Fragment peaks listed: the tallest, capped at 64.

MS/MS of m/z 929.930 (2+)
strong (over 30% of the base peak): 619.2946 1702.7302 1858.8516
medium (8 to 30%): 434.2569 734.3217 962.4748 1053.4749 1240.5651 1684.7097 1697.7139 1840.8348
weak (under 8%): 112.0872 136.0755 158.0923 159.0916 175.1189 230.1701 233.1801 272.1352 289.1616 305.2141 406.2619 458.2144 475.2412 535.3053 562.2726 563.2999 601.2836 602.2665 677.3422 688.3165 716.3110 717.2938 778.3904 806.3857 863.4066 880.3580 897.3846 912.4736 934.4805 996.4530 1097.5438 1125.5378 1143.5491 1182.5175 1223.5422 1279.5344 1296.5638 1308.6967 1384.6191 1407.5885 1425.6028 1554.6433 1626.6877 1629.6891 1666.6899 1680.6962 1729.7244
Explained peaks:
175.1189 y1
289.1616 y3
475.2412 y4
562.2726 y5
619.2946 y6
734.3217 y7
897.3846 y8
996.4530 y9
1053.4749 y10
1182.5175 y11
1296.5638 y12
1425.6028 y13
434.2569 b1
563.2999 b2
677.3422 b3
806.3857 b4
863.4066 b5
962.4748 b6
1125.5378 b7
1240.5651 b8
1384.6191 b10
158.0923 y1-17
272.1352 y3-17
458.2144 y4-17
601.2836 y6-18
602.2665 y6-17
716.3110 y7-18
717.2938 y7-17
880.3580 y8-17
1279.5344 y12-17
1407.5885 y13-18
1223.5422 b8-17
406.2619 a1
535.3053 a2
778.3904 a4
934.4805 a6
1097.5438 a7
1858.8516 parent
112.0872 imm(R-17)
136.0755 imm(Y)
159.0916 imm(W)
305.2141 cleaved tag
ID: (tmtpro)-EENEGVYN(deam)GSWGGR (99%)
Chemical formula: C73[13C]7H116N20[15N]2O29
Bond coverage: 12 of 13
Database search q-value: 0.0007
Protein's organism: Python bivittatus
Residues whose order the peaks leave open: none

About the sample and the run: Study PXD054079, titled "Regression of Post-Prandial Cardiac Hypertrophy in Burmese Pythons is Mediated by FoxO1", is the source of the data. organism=Python bivittatus. Experimental condition: material: heart ventricle tissue; mixed: pooled feeding timepoints (TMT multiplex). Digested with trypsin. The data come from Q Exactive HF-X. The software merged each recognised isotope cluster into one peak at charge 1.